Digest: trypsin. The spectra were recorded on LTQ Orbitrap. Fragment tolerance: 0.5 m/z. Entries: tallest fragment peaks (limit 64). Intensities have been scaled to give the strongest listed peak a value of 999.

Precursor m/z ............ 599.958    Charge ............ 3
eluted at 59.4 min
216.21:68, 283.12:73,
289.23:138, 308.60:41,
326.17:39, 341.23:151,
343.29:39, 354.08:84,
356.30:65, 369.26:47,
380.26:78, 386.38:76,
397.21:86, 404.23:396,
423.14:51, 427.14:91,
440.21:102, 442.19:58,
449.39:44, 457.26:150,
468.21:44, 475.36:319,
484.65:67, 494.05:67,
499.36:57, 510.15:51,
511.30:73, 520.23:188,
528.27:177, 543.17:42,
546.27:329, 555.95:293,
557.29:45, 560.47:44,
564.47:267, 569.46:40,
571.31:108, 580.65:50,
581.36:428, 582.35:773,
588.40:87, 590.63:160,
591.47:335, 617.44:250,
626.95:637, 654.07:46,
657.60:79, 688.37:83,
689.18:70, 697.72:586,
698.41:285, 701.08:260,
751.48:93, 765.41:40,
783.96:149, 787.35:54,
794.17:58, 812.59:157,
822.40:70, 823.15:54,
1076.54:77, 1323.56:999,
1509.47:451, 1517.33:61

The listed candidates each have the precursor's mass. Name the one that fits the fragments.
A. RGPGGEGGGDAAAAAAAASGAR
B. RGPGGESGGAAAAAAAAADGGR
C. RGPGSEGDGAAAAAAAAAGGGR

B, peptide RGPGGESGGAAAAAAAAADGGR.

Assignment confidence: high
Identified fragments:
| m/z | ion |
|---|---|
| 1323.56 | b17 |
| 582.35 | b15-H2O^2+ |
| 626.95 | b16^2+ |
| 697.72 | b18^2+ |
| 1509.47 | b19 |
| 404.23 | y4 |
| 591.47 | b15^2+ |
| 546.27 | y6 |
| 475.36 | y5 |
| 555.95 | b14^2+ |
| 698.41 | b8 |
| 617.44 | y7 |
| 520.23 | b13^2+ |
| 528.27 | y6-H2O |
| 812.59 | b21^2+ or y21-H2O^2+ |
| 457.26 | y5-H2O |
| 783.96 | b20^2+ or y20-H2O^2+ |
| 289.23 | y3 |
| 440.21 | b11-H2O^2+ |
| 397.21 | a5 |
| 688.37 | y8 |
| 380.26 | y9^2+ |
| 511.30 | b13-H2O^2+ |
| 283.12 | a3 |
| 484.65 | b12^2+ |
| 449.39 | b11^2+ |